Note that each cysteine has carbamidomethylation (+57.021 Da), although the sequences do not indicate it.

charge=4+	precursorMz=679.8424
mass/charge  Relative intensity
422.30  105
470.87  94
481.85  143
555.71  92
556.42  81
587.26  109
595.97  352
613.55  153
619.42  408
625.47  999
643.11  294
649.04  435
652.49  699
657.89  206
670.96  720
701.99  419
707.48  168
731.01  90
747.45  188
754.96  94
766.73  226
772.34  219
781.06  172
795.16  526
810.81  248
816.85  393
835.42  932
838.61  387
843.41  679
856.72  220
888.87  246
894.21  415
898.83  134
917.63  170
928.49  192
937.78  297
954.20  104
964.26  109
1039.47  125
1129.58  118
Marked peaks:
- 481.85: y9 2+
- 595.97: y11 2+ +ID
- 652.49: y12 2+ +I
- 701.99: y13 2+ +V
- 766.73: y14 2+ +E
- 795.16: y15 2+ +G
- 838.61: y16 2+ +S
- 888.87: y17 2+ +T
- 937.78: y18 2+ +P
- 625.47: y18 3+
- 772.34: b6
- 843.41: b7 +A
- 422.30: b7 2+
- 470.87: b8 2+ +P
- 657.89: b12 2+
- 707.48: b13 2+ +V
- 928.49: y18-H2O 2+
- 754.96: b14-H2O 2+
- 649.04: y19 3+ or b12-H2O 2+
- 964.26: b18 2+ or y19-H2O 2+
Potential peptides:
  MFNHLEAPTSGEVIIDGDHIGQLSK[Label:13C(6)15N(2)] (prob. 99%)
Modifications: a heavy SILAC label on K25 | Molecular formula: C112[13C]6H186N30[15N]2O39S | Monoisotopic mass: 2715.3418 Da | Backbone bonds with an ion: 10 of 24

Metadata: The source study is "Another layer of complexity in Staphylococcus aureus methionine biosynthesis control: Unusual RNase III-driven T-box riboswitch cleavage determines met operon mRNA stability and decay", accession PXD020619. Organism of origin: Staphylococcus aureus subsp. aureus str. Newman. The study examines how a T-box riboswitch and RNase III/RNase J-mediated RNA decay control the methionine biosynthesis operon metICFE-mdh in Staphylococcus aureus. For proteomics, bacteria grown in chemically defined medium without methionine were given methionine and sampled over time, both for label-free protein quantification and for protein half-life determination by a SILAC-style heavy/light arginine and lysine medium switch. Sample conditions: strain: Newman; material: cells; medium: chemically defined medium without methionine; treatment: methionine addition after methionine deprivation; dose: 10 mM methionine. The enzyme used for digestion was trypsin. Low-resolution MS/MS; allow 0.5 m/z on fragment masses.